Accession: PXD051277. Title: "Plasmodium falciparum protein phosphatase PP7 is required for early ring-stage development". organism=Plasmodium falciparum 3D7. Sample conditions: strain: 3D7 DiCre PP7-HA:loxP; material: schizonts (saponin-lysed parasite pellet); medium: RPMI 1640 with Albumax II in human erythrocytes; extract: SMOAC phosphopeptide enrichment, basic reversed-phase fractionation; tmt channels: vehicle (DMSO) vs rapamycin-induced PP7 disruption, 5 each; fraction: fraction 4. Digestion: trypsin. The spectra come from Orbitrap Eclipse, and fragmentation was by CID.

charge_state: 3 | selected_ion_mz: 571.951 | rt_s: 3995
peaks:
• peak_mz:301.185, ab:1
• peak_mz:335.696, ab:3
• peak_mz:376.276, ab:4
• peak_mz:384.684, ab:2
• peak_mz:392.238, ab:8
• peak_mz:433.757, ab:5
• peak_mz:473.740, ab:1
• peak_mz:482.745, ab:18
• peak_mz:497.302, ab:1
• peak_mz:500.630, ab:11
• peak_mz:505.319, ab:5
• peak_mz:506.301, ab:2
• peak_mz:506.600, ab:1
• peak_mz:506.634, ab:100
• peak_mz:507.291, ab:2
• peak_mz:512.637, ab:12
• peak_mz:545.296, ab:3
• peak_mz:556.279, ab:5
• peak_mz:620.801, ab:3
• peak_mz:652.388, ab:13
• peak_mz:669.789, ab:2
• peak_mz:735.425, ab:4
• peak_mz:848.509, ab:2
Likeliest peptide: (tmt)-NTRS(ph)LT(ph)FEK(tmt)
Confidence: 0.90
Other possibilities: (tmt)-NT(ph)RSLT(ph)FEK(tmt) 0.05
Formula: C63[13C]8H120N16[15N]2O26P2
Monoisotopic mass: 1712.8305 Da
Intensity explained: 33%
Bonds covered: 5 of 8
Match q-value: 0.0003
Protein: HP12 protein homolog, putative (PF3D7_1432800, Q8ILD4)
Species: Plasmodium falciparum
Peak labels for the first candidate: 301.185 (b3^2); 335.696 (b4-H3PO4^2); 376.276 (y1); 384.684 (b4^2); 392.238 (b5-H3PO4^2); 482.745 (b6-H3PO4^2); 505.319 (y2); 556.279 (b7-H3PO4^2); 620.801 (b8-H3PO4^2); 652.388 (y3); 669.789 (b8^2); 735.425 (y4-H3PO4); 848.509 (y5-H3PO4)